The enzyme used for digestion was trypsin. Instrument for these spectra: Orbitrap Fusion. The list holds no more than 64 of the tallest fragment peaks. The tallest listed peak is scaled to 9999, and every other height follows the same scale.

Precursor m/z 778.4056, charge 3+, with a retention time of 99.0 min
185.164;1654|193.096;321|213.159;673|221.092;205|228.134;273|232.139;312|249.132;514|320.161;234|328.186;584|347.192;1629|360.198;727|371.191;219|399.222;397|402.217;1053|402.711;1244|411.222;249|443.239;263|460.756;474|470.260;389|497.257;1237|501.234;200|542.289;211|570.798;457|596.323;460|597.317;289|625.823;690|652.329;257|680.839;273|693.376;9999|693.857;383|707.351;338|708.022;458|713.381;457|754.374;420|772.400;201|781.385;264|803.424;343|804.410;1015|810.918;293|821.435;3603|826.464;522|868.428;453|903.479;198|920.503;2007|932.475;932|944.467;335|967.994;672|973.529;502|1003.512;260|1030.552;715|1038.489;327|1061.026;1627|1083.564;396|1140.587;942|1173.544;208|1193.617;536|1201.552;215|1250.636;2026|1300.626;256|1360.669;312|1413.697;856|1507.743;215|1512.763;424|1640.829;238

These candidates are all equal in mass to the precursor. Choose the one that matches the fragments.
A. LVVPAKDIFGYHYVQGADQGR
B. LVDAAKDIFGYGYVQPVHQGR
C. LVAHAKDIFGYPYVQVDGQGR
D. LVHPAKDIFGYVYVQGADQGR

Choice B (LVDAAKDIFGYGYVQPVHQGR). Matching the b and y ions to the spectrum gives 4 for A, 42 for B, 4 for C and 4 for D.

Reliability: high
Ions assigned: 693.376 is y6; 821.435 is y7; 1250.636 is b12; 920.503 is y8; 185.164 is a2; 347.192 is y6(2+); 1061.026 is y19(2+); 402.711 is y7-NH3(2+); 497.257 is y4; 804.410 is y7-NH3; 1140.587 is y10; 932.475 is y16(2+); 1413.697 is b13; 360.198 is y3; 1030.552 is b10; 625.823 is b12(2+); 213.159 is b2; 967.994 is y17(2+); 328.186 is b3; 1193.617 is b11; 826.464 is b8; 249.132 is y4(2+); 973.529 is b9; 460.756 is y8(2+); 596.323 is y5; 570.798 is y10(2+); 713.381 is b7; 868.428 is y15(2+); 1512.763 is b14; 754.374 is y13(2+); 399.222 is b4; 1083.564 is y9; 470.260 is b5; 707.351 is b13(2+); 193.096 is internal GY-CO; 232.139 is y2; 1360.669 is y12; 810.918 is y14(2+); 597.317 is b11(2+); 228.134 is internal VQ; 680.839 is y12(2+); 1003.512 is y18(2+); 652.329 is y11(2+); 411.222 is y7(2+); 1640.829 is b15; 320.161 is internal GYV; 1507.743 is y13; 542.289 is y9(2+); 221.092 is internal GY; 772.400 is precursor-H2O(3+); 903.479 is y8-NH3